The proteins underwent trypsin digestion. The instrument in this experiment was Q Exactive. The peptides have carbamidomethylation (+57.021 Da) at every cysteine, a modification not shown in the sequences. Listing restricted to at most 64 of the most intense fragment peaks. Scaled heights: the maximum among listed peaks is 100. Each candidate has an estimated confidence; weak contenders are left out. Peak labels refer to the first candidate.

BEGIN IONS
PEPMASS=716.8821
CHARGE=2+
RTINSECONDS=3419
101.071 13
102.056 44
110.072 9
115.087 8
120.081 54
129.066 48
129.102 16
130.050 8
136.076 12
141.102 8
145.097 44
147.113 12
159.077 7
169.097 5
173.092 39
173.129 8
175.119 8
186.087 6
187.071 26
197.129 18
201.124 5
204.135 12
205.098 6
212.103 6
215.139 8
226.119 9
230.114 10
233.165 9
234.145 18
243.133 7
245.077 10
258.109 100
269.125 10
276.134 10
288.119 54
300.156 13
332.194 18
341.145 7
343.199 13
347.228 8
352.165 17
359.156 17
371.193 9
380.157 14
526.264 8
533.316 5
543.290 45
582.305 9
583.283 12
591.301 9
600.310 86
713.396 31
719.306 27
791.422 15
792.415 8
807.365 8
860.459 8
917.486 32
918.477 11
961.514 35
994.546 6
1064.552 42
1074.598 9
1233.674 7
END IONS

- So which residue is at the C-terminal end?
  K = lysine.

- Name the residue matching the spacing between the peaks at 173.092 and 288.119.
  The gap equals 115.027 and corresponds to aspartate (D), which has a residue mass of 115.027.

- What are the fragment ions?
  147.113 (y1 +K) | 234.145 (y2 +S) | 347.228 (y3 +L) | 591.301 (y5 +DE) | 791.422 (y7 +SL) | 961.514 (y9 +GL) | 1074.598 (y10 +L) | 173.092 (b2 +TA) | 288.119 (b3 +D) | 359.156 (b4 +A) | 129.102 (y1-H2O) | 341.145 (b4-H2O) | 145.097 (a2) | 300.156 (internal DAL) | 102.056 (imm. E)

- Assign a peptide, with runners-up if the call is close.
  TADALGLSLDELSK (confidence 99%)
Likely interfering peptide: AGEIFGFLGPNGAGK (2+), giving 129.066 (b2) | 204.135 (y2) | 258.109 (b3) | 332.194 (y4) | 371.193 (b4) | 543.290 (y6) | 600.310 (y7) | 713.396 (y8) | 860.459 (y9) | 917.486 (y10) | 1064.552 (y11)